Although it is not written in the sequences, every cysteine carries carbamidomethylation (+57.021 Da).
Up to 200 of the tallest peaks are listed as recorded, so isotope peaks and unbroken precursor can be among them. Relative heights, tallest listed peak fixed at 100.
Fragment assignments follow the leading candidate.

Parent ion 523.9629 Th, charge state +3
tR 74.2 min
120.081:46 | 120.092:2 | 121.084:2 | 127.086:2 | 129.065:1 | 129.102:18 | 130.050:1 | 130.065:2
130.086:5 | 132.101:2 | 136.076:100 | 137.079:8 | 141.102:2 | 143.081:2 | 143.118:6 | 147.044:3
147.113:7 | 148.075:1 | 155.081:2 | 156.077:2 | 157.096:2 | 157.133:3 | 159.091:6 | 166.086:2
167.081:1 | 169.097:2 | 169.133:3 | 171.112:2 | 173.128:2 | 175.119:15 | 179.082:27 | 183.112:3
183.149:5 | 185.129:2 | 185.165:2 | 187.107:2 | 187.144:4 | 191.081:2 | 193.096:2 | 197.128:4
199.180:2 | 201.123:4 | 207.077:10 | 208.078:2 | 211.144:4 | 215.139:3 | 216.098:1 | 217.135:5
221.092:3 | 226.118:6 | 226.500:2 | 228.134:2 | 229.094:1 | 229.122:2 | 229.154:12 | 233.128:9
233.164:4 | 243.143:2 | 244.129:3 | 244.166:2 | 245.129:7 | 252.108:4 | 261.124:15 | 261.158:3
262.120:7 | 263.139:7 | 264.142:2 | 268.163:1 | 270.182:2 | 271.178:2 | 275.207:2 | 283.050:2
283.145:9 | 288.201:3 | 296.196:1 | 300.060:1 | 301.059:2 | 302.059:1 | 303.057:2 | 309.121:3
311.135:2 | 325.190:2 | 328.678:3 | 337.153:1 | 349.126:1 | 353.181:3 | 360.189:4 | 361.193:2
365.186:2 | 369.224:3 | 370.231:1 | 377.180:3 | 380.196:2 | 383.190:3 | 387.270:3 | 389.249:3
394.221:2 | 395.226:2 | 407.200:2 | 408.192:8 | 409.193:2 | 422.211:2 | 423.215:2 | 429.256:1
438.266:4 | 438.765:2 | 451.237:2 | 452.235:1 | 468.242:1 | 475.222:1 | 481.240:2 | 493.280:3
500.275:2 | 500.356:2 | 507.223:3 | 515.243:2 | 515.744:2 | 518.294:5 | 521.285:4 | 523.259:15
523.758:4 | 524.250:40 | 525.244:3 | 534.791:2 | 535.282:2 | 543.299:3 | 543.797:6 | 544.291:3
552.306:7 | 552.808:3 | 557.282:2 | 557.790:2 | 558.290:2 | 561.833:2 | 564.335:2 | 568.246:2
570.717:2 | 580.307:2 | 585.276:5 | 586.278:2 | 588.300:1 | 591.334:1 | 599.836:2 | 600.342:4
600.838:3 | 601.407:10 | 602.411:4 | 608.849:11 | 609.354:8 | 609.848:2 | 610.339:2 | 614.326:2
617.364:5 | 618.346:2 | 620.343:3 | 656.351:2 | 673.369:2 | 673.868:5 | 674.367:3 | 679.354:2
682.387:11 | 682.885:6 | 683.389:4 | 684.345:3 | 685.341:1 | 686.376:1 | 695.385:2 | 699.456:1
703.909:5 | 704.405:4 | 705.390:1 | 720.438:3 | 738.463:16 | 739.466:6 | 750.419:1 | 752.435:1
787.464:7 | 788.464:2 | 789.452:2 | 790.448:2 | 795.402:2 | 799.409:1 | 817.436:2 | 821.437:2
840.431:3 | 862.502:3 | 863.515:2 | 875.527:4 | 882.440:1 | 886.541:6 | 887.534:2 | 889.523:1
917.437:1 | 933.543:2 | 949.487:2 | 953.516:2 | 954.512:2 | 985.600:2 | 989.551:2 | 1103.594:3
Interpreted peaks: 147.113 = y_1, 275.207 = y_2, 389.249 = y_3, 518.294 = y_4, 617.364 = y_5, 787.464 = y_7, 886.541 = y_8, 985.600 = y_9, 561.833 = y_10++, 703.909 = y_13++, 221.092 = b_2, 585.276 = b_5, 684.345 = b_6, 840.431 = b_8, 953.516 = b_9, 129.102 = y_1-H2O, 130.086 = y_1-NH3, 500.275 = y_4-H2O, 600.342 = y_5-NH3, 610.339 = y_11-NH3++, 695.385 = y_13-NH3++, 568.246 = b_5-NH3, 193.096 = a_2, 557.282 = a_5, 656.351 = a_6, 270.182 = internal-VGL, 422.211 = internal-GLNH, 136.076 = imm. Y, 137.079 = imm. Y isotope, 586.278 = b_5 isotope, 704.405 = y_13++ isotope, 788.464 = y_7 isotope, 954.512 = b_9 isotope
Shortlist:
- YGLNHVVGLVENKK (confidence 0.99)
Mods: none
Elemental formula: C71H116N20O20
Theoretical neutral mass: 1568.8675 Da
Error: -0.4 ppm
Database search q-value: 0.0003

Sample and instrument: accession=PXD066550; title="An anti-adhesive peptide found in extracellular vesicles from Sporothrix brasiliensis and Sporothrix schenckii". Source species: Sporothrix sp. The enzyme used for digestion was trypsin. Recorded with HCD fragmentation (instrument: Orbitrap Exploris 480).